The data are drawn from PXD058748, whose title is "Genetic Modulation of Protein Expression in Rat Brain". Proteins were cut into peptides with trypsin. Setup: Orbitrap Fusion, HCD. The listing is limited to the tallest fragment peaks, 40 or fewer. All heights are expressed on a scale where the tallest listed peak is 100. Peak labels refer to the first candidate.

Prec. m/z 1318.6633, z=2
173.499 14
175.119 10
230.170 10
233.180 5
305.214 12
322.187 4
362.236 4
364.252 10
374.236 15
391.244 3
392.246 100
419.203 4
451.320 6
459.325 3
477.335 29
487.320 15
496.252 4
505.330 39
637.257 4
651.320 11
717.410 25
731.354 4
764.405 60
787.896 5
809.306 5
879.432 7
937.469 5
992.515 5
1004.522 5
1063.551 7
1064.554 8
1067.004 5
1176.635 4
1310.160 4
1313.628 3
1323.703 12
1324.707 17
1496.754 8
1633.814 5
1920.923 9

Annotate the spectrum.
392.246 [b1]; 764.405 [y7]; 505.330 [b2]; 477.335 [a2]; 717.410 [b4]; 1324.707 [y12 isotope]; 487.320 [b2-H2O]; 1323.703 [y12]; 305.214 [tag ion]; 651.320 [y6]; 175.119 [y1]; 364.252 [a1]; 1064.554 [y10 isotope]; 879.432 [y8]; 1063.551 [y10]; 992.515 [y9]; 1004.522 [b7]; 322.187 [y2]; 1176.635 [y11]; 419.203 [y3-NH3]; 637.257 [PDGTEH internal]; 1310.160 [p-NH3 2+]; 1313.628 [b10]

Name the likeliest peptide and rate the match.
[TMTpro]-SIPDGTEHGDFLALDLGGTNFR
P(correct): 99%

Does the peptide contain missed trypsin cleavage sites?
None were missed.

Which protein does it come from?
Hexokinase-1 (Hk1, P05708), residues 518 to 539.

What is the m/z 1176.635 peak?
m/z 1176.635 is identified as y11, representing the last 11 residues (LALDLGGTNFR), charge 1+.

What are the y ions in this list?
y1, y2, y6, y7, y8, y9, y10, y11 and y12.